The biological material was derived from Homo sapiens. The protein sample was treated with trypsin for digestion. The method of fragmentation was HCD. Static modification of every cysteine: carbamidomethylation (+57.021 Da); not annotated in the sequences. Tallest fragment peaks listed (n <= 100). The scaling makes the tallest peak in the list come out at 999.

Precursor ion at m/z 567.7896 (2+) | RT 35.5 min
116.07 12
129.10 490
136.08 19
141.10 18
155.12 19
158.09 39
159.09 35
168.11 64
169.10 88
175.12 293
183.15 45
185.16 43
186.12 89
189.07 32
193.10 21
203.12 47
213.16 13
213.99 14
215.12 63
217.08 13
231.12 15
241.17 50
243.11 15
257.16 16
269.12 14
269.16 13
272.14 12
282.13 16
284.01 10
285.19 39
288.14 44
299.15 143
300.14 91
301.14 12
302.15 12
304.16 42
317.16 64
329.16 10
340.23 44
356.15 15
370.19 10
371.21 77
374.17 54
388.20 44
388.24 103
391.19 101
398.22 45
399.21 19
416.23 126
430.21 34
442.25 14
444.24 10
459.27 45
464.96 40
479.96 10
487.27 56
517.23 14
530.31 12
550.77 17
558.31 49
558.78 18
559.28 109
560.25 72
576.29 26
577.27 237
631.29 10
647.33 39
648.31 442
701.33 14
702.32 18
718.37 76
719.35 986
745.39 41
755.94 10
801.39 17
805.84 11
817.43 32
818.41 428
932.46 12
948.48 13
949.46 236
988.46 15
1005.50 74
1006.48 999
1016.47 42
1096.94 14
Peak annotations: 158.09 is y1-NH3, 159.09 is imm(W), 168.11 is b2-H2O, 169.10 is b2-NH3, 175.12 is y1, 186.12 is b2, 189.07 is internal GM, 203.12 is internal MV-CO, 217.08 is internal SQ[Deamidated], 231.12 is internal MV, 288.14 is internal GMV, 299.15 is b3-H2O, 300.14 is b3-NH3, 302.15 is internal MVA, 304.16 is y2, 317.16 is b3, 329.16 is internal AAW, 374.17 is y3-NH3, 391.19 is y3, 398.22 is b4-H2O, 399.21 is b4-NH3, 416.23 is b4, 459.27 is a5, 487.27 is b5, 530.31 is a6, 558.31 is b6, 558.78 is p-H2O^2, 559.28 is p-NH3^2, 560.25 is y4-NH3, 577.27 is y4, 631.29 is y5-NH3, 648.31 is y5, 701.33 is y6-H2O, 702.32 is y6-NH3, 719.35 is y6, 801.39 is y7-NH3, 818.41 is y7, 949.46 is y8, 988.46 is y9-H2O, 1006.48 is y9
Suggested sequence: KGMVAAWSQ[Deamidated]R (confidence 0.99)
Mods: deamidation on Q9 | Chemical formula: C49H79N15O14S | Calculated monoisotopic mass: 1133.5652 Da | Species: Homo sapiens | Neutral mass: 1133.565 Da | Residues the ladder does not order: none